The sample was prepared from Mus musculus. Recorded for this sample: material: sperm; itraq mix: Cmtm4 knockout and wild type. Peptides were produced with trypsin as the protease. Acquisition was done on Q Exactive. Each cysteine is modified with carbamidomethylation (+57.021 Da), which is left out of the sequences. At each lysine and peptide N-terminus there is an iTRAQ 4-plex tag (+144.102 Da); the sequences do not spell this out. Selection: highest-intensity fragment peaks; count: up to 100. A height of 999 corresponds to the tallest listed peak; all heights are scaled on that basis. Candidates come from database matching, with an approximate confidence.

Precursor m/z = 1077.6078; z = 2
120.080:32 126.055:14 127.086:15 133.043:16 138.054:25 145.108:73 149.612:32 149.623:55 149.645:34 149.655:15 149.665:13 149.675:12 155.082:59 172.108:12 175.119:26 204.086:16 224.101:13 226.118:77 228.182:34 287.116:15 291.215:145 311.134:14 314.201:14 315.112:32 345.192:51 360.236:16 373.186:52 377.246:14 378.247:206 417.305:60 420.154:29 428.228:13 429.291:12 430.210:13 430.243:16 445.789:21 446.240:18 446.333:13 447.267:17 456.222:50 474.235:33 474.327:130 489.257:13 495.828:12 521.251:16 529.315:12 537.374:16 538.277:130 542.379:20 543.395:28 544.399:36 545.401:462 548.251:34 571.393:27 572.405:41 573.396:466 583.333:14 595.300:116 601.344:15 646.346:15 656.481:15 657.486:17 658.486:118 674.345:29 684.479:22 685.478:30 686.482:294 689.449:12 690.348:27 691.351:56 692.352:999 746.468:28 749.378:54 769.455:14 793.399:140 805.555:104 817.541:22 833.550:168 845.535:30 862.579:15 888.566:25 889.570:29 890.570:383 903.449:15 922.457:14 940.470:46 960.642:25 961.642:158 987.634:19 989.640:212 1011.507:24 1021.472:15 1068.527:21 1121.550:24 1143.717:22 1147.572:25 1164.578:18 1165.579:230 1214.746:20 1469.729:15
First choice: KGVLFGVPGAFTPGCSK, 99%
Precursor mass error: -1.0 ppm | Bond coverage: 16 of 16 | Protein's organism: Mus musculus | Measured neutral mass: 2153.201 Da | Stretches of unproven order: none
Assignments:
- 120.080: immonium F
- 127.086: int(PG-CO)
- 133.043: immonium C(cam)
- 145.108: intact tag
- 155.082: int(PG)
- 226.118: int(PGA)
- 291.215: y1
- 315.112: int(PGC)
- 360.236: y2-H2O
- 373.186: int(PGAF)
- 378.247: y2
- 417.305: b1
- 446.333: a2
- 474.235: int(PGAFT)
- 474.327: b2
- 521.251: y3-NH3
- 538.277: y3
- 545.401: a3
- 573.396: b3
- 595.300: y4
- 658.486: a4
- 674.345: y5-H2O
- 686.482: b4
- 692.352: y5
- 793.399: y6
- 805.555: a5
- 833.550: b5
- 862.579: a6
- 890.570: b6
- 922.457: y7-H2O
- 940.470: y7
- 961.642: a7
- 989.640: b7
- 1011.507: y8
- 1068.527: y9
- 1143.717: b9
- 1147.572: y10-H2O
- 1165.579: y10
- 1214.746: b10